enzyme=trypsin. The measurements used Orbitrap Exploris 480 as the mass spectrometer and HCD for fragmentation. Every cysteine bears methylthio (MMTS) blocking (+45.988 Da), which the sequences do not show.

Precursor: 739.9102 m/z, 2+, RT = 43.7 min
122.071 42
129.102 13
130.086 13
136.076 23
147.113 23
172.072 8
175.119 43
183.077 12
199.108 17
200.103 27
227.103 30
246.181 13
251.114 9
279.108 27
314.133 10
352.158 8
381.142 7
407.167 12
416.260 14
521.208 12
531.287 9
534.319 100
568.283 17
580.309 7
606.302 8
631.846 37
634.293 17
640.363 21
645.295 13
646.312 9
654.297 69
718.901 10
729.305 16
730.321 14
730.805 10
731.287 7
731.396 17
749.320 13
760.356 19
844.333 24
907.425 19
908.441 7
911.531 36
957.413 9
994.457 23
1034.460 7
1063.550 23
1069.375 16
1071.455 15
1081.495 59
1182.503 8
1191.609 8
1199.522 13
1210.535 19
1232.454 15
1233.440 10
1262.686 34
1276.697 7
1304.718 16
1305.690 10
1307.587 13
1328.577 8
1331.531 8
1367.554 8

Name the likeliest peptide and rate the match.
AQPDRPVGLEQLR [confident]

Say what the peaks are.
175.119 = y1, 183.077 = b2-NH3, 200.103 = b2, 416.260 = y3, 534.319 = y9^2, 568.283 = b5, 631.846 = y11-NH3^2, 640.363 = y11^2, 731.396 = precursor-NH3^2, 911.531 = y8, 1063.550 = b10, 1191.609 = b11, 1262.686 = y11-NH3

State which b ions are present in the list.
b2, b5, b10 and b11.